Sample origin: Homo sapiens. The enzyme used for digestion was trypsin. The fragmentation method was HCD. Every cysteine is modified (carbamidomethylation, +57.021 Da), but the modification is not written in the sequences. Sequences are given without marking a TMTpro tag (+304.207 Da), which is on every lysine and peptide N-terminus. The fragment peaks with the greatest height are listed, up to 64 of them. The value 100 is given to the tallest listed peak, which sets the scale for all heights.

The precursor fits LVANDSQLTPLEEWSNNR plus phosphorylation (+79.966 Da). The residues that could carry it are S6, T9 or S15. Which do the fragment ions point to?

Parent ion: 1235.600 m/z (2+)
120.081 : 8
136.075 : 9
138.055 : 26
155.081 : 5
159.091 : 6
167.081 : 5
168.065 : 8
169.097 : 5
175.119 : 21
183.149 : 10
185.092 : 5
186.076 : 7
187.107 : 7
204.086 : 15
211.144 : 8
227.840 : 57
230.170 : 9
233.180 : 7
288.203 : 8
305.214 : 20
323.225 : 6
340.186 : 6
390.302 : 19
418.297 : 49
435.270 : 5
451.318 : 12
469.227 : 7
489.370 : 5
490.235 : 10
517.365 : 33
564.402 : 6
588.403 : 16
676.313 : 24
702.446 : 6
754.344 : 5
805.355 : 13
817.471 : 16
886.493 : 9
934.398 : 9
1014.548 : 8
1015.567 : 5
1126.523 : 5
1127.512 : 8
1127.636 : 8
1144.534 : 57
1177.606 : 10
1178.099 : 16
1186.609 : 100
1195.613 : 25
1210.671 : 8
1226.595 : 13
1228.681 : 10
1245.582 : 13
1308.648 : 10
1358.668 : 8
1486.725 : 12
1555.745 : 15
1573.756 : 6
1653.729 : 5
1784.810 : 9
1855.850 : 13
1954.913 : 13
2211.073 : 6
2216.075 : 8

The site that agrees with y10 at 1245.582, y11 at 1358.668 and y12 at 1486.725 is S6 and not T9. y5 at 676.313, y6 at 805.355 and y9 at 1144.534: consistent with S6, not with S15. The site of modification is S6; the peptide is LVANDS[Phospho]QLTPLEEWSNNR.

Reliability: 99%
Peak assignments: 1186.609 (precursor-H3PO4^2+); 1144.534 (y9); 418.297 (b1); 517.365 (b2); 676.313 (y5); 175.119 (y1); 305.214 (tag ion); 390.302 (a1); 588.403 (b3); 817.471 (b5); 1555.745 (y13-H3PO4); 1855.850 (y16-H3PO4); 805.355 (y6); 1226.595 (precursor-H2O^2+); 1954.913 (y17-H3PO4); 1245.582 (y10); 1486.725 (y12); 1308.648 (b9-H2O); 183.149 (PL-CO internal); 490.235 (y4); 1228.681 (b9-H3PO4); 886.493 (b6-H3PO4); 1784.810 (y15-H3PO4); 934.398 (y7); 211.144 (PL internal); 1014.548 (b7-H3PO4); 1358.668 (y11); 1127.512 (y9-NH3); 1127.636 (b8-H3PO4); 469.227 (PLEE internal); 340.186 (PLE internal); 702.446 (b4); 159.091 (immonium W); 489.370 (a2); 1126.523 (y9-H2O); 1653.729 (y13)